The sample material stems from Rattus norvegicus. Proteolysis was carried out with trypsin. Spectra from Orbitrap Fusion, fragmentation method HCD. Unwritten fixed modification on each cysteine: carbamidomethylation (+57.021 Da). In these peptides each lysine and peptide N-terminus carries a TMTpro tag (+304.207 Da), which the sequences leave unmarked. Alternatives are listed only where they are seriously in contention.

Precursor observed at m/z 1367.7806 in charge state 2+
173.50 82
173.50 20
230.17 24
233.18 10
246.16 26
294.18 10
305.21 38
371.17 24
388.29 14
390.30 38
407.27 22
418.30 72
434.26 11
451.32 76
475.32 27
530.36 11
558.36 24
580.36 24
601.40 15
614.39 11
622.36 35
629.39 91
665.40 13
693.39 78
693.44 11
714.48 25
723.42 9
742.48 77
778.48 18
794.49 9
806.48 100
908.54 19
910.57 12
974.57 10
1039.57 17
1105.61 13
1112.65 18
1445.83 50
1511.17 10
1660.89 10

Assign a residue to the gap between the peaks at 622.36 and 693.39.
Taking the difference yields 71.03, in agreement with alanine (A), residue mass 71.04.

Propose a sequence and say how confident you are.
1) IGM(+15.99)AIPAMAIPPVIMNTLEK, confident, 99%

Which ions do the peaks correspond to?
294.18 = internal PPV | 305.21 = whole tag | 371.17 = internal PAMA | 390.30 = a1 | 407.27 = internal IPPV | 418.30 = b1 | 451.32 = y1 | 475.32 = b2 | 558.36 = b3-CH4SO | 580.36 = y2 | 622.36 = b3 | 629.39 = b4-CH4SO | 665.40 = a4 | 693.39 = b4 | 693.44 = y3 | 723.42 = y10++ | 742.48 = b5-CH4SO | 778.48 = a5 | 794.49 = y4 | 806.48 = b5 | 908.54 = y5 | 910.57 = b7-CH4SO | 974.57 = b7 | 1039.57 = y6 | 1105.61 = b8 | 1112.65 = b9-CH4SO | 1445.83 = y10

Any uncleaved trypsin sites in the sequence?
None were missed.